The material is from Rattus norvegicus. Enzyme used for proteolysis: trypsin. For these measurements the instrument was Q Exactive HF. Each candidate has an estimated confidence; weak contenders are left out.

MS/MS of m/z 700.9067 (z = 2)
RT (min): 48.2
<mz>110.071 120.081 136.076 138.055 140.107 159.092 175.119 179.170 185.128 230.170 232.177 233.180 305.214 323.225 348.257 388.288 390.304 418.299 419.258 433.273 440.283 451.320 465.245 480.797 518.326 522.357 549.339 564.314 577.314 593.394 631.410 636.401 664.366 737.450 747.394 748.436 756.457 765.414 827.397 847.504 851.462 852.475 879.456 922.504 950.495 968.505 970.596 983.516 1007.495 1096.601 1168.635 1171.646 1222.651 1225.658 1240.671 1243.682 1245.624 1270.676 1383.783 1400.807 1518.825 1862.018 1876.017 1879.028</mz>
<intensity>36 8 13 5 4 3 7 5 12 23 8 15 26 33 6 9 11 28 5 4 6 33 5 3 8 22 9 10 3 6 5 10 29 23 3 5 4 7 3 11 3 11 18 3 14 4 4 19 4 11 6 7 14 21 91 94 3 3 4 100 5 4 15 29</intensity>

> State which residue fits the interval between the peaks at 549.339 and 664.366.
The step is 115.027; aspartate (D) has residue mass 115.027 and matches it.

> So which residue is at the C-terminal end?
Lysine, written K.

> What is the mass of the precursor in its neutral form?
1399.799 Da, where the mass equals 2 times (m/z − 1.00728).

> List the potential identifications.
[+304.2071]-LMDTNAK[+304.2071], probability 0.99

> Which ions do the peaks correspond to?
1400.807 (p) | 451.320 (y1) | 664.366 (b3) | 418.299 (b1) | 305.214 (tag ion) | 737.450 (y4) | 522.357 (y2) | 983.516 (y6) | 879.456 (b5) | 950.495 (b6) | 852.475 (y5) | 390.304 (a1) | 636.401 (y3) | 549.339 (b2) | 765.414 (b4) | 922.504 (a6) | 851.462 (a5)

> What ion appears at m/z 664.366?
That's b3 at m/z 664.366, in other words the first 3 residues (LMD), charge 1+.

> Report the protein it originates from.
Serine/threonine-protein kinase mTOR (Mtor, P42346), residues 2431 to 2437.

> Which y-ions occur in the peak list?
y1, y2, y3, y4, y5 and y6.

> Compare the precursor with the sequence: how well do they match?
Error -0.1 ppm vs. calculated m/z 700.9068.